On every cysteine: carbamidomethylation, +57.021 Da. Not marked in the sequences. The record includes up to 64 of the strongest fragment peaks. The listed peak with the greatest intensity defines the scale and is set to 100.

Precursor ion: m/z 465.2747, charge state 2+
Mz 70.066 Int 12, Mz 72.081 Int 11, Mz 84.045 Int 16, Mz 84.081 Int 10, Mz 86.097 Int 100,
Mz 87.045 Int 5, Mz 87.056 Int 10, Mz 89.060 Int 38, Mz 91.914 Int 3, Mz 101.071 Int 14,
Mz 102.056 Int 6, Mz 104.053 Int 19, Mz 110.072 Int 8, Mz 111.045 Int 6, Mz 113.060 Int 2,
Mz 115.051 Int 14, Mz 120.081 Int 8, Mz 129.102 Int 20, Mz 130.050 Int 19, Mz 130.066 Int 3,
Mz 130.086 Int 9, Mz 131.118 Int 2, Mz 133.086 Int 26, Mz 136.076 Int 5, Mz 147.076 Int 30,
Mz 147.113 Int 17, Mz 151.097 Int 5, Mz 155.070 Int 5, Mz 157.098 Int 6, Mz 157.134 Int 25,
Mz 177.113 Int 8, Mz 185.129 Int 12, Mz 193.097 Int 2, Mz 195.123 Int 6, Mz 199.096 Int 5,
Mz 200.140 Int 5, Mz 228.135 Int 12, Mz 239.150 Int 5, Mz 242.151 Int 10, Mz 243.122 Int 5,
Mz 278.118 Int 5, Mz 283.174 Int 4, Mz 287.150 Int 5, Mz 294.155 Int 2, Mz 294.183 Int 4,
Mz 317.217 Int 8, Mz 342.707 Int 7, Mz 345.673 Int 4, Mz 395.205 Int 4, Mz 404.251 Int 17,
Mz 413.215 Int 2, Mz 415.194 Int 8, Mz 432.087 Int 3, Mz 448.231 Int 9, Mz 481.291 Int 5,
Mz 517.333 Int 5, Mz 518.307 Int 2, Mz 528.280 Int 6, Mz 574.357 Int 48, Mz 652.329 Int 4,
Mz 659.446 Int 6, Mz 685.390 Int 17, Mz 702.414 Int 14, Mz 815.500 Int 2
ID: [Carbamyl]-ALQGISGLK
Reliability: secure, 99%
Mods: carbamylation on the N-terminus | Elemental formula: C40H72N12O13 | Monoisotopic mass: 928.5342 Da | Intensity explained: 51% | Bonds covered: 7 of 8 | Organism: Homo sapiens | Order not fixed by the main ion series: G7-L8
Matched peaks: imm Q-NH3 at 84.045 | imm K-NH3 at 84.081 | imm L/I at 86.097 | a1 at 87.056 | imm Q at 101.071 | b1 at 115.051 | y1-H2O at 129.102 | y1-NH3 at 130.086 | y1 at 147.113 | a2 at 200.140 | b2 at 228.135 | int(LQ) at 242.151 | y3 at 317.217 | y7-H2O++ at 342.707 | b4-H2O at 395.205 | y4 at 404.251 | b4 at 413.215 | y5 at 517.333 | y6 at 574.357 | y7-NH3 at 685.390 | y7 at 702.414 | y8 at 815.500

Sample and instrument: Sample organism: Homo sapiens. Experimental condition: strain: U2OS; treatment: untreated; time: 0 h; extract: His10-SUMO-2 conjugate purification (denaturing). The protease used was trypsin. Fragmentation used: HCD.